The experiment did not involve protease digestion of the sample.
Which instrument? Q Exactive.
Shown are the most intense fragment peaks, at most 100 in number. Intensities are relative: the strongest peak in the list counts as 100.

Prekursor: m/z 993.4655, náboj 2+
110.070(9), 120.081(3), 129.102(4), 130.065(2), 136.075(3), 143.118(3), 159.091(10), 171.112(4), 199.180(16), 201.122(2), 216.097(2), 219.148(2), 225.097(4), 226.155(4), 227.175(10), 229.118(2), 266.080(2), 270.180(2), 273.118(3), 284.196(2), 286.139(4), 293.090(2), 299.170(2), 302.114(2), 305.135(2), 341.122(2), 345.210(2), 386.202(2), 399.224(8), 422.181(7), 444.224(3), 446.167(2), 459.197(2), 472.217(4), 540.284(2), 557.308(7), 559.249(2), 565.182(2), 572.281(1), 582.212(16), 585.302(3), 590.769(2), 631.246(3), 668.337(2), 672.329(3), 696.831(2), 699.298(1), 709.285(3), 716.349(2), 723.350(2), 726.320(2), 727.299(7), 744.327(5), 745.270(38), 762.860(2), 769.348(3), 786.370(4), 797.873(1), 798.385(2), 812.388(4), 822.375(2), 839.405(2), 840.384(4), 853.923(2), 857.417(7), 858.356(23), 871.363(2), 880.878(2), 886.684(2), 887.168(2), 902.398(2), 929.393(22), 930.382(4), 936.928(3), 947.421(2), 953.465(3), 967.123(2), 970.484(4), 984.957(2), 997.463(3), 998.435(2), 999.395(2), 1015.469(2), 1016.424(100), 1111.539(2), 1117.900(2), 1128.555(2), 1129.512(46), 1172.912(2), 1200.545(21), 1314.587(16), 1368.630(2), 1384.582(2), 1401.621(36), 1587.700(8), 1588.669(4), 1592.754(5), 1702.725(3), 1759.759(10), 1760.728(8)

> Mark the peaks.
mz,ion
266.080,y2 +C[Carbamidomethyl]S
422.181,y3 +R
582.212,y4 +C[Carbamidomethyl]
745.270,y5 +Y
858.356,y6 +L
929.393,y7 +A
1016.424,y8 +S
1129.512,y9 +I
1200.545,y10 +A
1314.587,y11 +N
1401.621,y12 +S
1587.700,y13 +W
1702.725,y14 +D
1759.759,y15 +G
936.928,y16^2 +L
227.175,b2 +IL
284.196,b3 +G
399.224,b4 +D
585.302,b5 +W
672.329,b6 +S
786.370,b7 +N
857.417,b8 +A
970.484,b9 +I
1128.555,b11 +SA
565.182,y4-17
999.395,y8-17
1384.582,y12-17
871.363,y15-18^2
769.348,b7-17
839.405,b8-18
840.384,b8-17
953.465,b9-17
1111.539,b11-17
199.180,a2
557.308,a5
984.957,parent-17^2
143.118,LG-28 internal
171.112,LG internal
201.122,IS internal
273.118,SNA internal
286.139,LGD internal
299.170,NAI internal
302.114,DW internal
386.202,SNAI internal
446.167,GDWS internal
459.197,WSNA internal
472.217,LGDW internal
136.075,Y immonium
159.091,W immonium

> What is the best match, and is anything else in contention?
#1 ILGDWSNAISALYC[Carbamidomethyl]RC[Carbamidomethyl]S (99%)

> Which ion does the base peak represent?
m/z 1016.424 is assigned as y8, that is, the last 8 residues (SALYCRCS), charge 1+.